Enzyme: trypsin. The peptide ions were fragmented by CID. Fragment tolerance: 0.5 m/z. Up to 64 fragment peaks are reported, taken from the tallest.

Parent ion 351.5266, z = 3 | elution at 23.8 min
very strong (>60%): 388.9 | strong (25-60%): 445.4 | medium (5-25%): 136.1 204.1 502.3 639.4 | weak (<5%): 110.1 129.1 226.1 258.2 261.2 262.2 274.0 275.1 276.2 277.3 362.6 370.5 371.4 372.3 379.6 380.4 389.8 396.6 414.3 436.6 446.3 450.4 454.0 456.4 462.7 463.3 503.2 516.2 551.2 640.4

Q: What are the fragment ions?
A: 502.3 y4, 639.4 y5, 388.9 y6 2+, 445.4 y7 2+, 454.0 b7 2+, 110.1 H immonium, 136.1 Y immonium, 503.2 y4 13C, 640.4 y5 13C

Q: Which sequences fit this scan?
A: YIHHLQNK (0.99)

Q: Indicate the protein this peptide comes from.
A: Glycine dehydrogenase (decarboxylating) (gcvP, Q6MPZ6, Bdellovibrio bacteriovorus), residues 488 to 495.

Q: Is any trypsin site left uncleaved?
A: Zero missed sites.